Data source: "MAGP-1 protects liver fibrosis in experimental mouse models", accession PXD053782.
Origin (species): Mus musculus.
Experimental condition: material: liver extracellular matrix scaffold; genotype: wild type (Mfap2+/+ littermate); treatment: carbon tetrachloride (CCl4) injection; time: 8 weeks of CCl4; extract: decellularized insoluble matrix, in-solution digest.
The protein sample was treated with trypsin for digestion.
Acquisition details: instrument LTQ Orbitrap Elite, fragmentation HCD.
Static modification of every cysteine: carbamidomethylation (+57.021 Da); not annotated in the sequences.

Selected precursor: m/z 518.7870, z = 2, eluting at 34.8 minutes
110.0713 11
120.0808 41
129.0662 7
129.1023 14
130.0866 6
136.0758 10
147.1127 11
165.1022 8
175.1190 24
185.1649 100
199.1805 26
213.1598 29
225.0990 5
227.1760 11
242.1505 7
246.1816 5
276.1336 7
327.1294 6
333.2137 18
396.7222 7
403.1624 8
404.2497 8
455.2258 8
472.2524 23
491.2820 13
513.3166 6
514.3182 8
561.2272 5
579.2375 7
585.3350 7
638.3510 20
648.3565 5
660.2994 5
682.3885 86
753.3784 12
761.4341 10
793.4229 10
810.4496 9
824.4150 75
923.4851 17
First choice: IVADFSASVK
Reliability: 0.99
Modified residues: none
Chemical formula: C47H77N11O15
Monoisotopic mass: 1035.5601 Da
Error: -0.6 ppm
Intensity explained: 53%
Cleavages seen: 9 of 9
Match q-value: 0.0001
Protein: GMP synthase [glutamine-hydrolyzing] (Gmps, Q3THK7)
Residues: 468-477
Order not fixed by the main ion series: none
Peak annotations:
ion	m/z
imm F	120.0808
y1-H2O	129.1023
y1-NH3	130.0866
y1	147.1127
a2	185.1649
b2	213.1598
y2	246.1816
y3	333.2137
y4	404.2497
y5	491.2820
y6	638.3510
y7	753.3784
y8	824.4150
y9	923.4851